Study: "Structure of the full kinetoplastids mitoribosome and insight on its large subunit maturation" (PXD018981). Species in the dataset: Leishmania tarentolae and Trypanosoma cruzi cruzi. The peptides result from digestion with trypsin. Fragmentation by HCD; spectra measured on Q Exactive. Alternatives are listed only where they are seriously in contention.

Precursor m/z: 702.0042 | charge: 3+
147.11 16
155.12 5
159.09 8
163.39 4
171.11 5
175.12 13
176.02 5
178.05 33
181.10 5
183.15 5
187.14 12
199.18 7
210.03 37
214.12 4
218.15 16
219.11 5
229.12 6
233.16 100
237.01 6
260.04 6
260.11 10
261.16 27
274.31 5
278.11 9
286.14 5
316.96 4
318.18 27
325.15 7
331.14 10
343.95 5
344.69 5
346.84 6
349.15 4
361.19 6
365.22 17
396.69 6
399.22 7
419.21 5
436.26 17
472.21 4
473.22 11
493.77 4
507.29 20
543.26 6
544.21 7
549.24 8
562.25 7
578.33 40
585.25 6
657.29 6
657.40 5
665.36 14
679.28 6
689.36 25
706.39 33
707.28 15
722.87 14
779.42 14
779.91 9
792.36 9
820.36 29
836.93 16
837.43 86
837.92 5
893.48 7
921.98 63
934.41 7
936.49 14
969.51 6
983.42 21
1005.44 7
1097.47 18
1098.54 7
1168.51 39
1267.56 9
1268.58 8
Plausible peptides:
1. YGADHYIYNAVMQAAAFAK: almost certain
Modified residues: none
Calculated monoisotopic mass: 2102.9884 Da
Precursor mass error: +1.1 ppm
Explained intensity: 42%
Backbone bonds with an ion: 14 of 18
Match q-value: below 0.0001
Organism: Leishmania tarentolae
Order taken from the database: Y1-H5
Labelled peaks:
| m/z | ion |
|---|---|
| 837.43 | y8 |
| 578.33 | y6 |
| 1168.51 | b10 |
| 706.39 | y7 |
| 820.36 | b7 |
| 689.36 | y7-NH3 |
| 983.42 | b8 |
| 507.29 | y5 |
| 1097.47 | b9 |
| 436.26 | y4 |
| 365.22 | y3 |
| 147.11 | y1 |
| 218.15 | y2 |
| 707.28 | b6 |
| 936.49 | y9 |
| 331.14 | int. MQA |
| 1267.56 | b11 |
| 549.24 | b9++ |
| 544.21 | b5 |
| 361.19 | int. AAAF |
| 679.28 | a6 |
| 419.21 | y8++ |
| 214.12 | int. AAA |